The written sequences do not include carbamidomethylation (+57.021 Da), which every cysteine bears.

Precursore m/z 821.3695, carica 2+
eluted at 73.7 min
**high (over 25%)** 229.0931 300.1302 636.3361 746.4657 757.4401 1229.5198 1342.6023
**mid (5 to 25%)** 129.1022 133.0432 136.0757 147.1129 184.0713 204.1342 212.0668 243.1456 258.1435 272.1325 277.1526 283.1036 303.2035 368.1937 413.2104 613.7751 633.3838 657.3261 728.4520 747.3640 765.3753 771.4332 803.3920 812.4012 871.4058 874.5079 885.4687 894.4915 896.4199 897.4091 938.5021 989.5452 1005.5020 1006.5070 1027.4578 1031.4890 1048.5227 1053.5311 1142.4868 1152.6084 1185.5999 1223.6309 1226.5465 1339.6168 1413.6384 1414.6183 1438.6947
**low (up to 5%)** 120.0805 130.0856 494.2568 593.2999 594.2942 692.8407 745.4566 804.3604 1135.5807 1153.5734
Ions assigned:
300.1302 → b3
1229.5198 → y11
636.3361 → y6
229.0931 → b2
1342.6023 → y12
129.1022 → y1-18
896.4199 → y8
1142.4868 → y10
283.1036 → b3-17
765.3753 → y7
1027.4578 → y9
1413.6384 → y13
212.0668 → b2-17
147.1129 → y1
747.3640 → y7-18
413.2104 → b4
277.1526 → y2-17
272.1325 → a3
120.0805 → imm. F
130.0856 → y1-17
Top hit: NNAISDMMEPGSTFK, 99%
Modified residues: none; Monoisotopic mass: 1640.7174 Da; Mass error: +4.3 ppm; Explained intensity: 58%; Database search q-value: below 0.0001

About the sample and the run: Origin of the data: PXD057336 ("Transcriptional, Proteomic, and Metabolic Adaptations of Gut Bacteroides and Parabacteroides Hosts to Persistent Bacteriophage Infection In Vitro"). The digestion used trypsin. Recorded with HCD fragmentation (instrument: Orbitrap Exploris 480).